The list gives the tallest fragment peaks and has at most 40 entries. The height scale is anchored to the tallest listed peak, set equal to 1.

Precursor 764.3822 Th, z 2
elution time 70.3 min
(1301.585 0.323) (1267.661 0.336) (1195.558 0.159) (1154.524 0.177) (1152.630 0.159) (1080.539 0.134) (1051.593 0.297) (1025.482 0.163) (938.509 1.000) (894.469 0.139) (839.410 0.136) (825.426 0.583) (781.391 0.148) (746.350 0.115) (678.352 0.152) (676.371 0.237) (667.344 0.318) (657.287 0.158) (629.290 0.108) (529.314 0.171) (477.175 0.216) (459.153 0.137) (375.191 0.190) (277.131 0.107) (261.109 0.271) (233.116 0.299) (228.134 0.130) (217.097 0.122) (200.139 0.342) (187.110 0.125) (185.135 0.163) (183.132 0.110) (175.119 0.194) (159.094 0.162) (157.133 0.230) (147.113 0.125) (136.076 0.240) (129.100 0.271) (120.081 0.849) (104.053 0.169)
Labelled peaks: 175.12: y1+ +R; 678.35: y5+; 825.43: y6+ +F; 938.51: y7+ +I; 1051.59: y8+ +I; 1152.63: y9+ +T; 1267.66: y10+ +D; 459.15: b4-H2O+; 104.05: immonium M; 120.08: immonium F
Peptide candidates: {"MEDTIIFNFIER": "99%"}
Modifications: none; Elemental formula: C69H106N16O21S; Calculated monoisotopic mass: 1526.7439 Da; Mass error: +3.9 ppm; Matched intensity: 41%; Cleavages seen: 7 of 11; Precursor neutral mass: 1526.750 Da; Stretches of unproven order: M1-E2, N8-E11

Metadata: The proteins underwent trypsin digestion.